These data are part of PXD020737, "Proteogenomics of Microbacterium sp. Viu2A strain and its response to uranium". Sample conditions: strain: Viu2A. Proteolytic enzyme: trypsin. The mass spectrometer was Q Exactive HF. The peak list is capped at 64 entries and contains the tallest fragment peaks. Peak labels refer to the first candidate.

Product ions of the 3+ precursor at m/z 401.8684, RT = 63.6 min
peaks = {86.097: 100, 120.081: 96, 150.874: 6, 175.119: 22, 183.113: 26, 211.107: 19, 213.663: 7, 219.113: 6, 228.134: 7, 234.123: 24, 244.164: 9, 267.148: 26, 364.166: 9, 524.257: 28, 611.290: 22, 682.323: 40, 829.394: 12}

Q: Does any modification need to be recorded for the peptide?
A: None.

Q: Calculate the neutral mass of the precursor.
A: 1202.583 Da; that is (m/z − 1.00728) times 3.

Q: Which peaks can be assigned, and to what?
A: y1 +R = 175.119, y4 +PHD = 524.257, y5 +S = 611.290, y6 +A = 682.323, y7 +F = 829.394, b2 +LN = 228.134, b2-NH3 = 211.107, int FA = 219.113, immonium L/I = 86.097, immonium F = 120.081

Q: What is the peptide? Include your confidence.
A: {"LNFFASPHDR": "99%"}

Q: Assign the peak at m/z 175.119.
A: m/z 175.119 is y1: the last residue (R), charge 1+.

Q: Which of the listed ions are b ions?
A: b2.

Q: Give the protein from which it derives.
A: FHA domain-containing protein (NMQ05_07060, A0ACD4B9E2, Microbacterium maritypicum), residues 147 to 156; it is shared, with other genes numbering 1.

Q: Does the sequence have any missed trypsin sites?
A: Zero.